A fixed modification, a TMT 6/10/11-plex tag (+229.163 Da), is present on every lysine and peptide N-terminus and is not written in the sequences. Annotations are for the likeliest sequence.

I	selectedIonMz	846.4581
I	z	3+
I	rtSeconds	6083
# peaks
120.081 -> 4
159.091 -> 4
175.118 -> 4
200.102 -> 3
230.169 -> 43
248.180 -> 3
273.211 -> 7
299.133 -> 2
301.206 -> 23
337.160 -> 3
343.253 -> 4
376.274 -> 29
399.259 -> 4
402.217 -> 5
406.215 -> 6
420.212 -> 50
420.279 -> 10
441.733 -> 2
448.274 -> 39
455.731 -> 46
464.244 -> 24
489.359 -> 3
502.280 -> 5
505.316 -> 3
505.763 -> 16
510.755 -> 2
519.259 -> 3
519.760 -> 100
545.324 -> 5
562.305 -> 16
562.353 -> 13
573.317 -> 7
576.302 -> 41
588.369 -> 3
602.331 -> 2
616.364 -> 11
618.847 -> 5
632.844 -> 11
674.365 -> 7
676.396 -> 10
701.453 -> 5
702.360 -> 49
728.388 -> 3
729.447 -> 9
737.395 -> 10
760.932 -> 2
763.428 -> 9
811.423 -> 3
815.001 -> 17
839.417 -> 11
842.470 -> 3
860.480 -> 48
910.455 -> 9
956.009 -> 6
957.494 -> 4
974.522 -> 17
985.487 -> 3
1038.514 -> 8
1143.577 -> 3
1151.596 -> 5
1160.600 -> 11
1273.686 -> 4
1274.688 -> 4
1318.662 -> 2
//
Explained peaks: 376.274 is y1 | 562.353 is y2 | 676.396 is y3 | 763.428 is y4 | 860.480 is y5 | 974.522 is y6 | 1160.600 is y7 | 1273.686 is y8 | 301.206 is b1 | 502.280 is b3 | 573.317 is b4 | 702.360 is b5 | 839.417 is b6 | 420.212 is b6(2+) | 910.455 is b7 | 455.731 is b7(2+) | 1038.514 is b8 | 519.760 is b8(2+) | 1151.596 is b9 | 576.302 is b9(2+) | 632.844 is b10(2+) | 545.324 is y2-17 | 842.470 is y5-18 | 957.494 is y6-17 | 1143.577 is y7-17 | 510.755 is b8-18(2+) | 273.211 is a1 | 674.365 is a5 | 811.423 is a6 | 200.102 is int(AQ) | 299.133 is int(NPS) | 337.160 is int(HAQ) | 159.091 is imm W | 230.169 is tag ion | 1274.688 is y8 13C
Best candidate: ASNAEHAQIILWNPSNWK [almost certain]
Calculated mass: 2536.3592 Da; Bond coverage: 16 of 17; Residues whose order the peaks leave open: S2-N3

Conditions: Organism: Drosophila melanogaster. The peptides result from digestion with trypsin. Spectra from Orbitrap Fusion, fragmentation method HCD.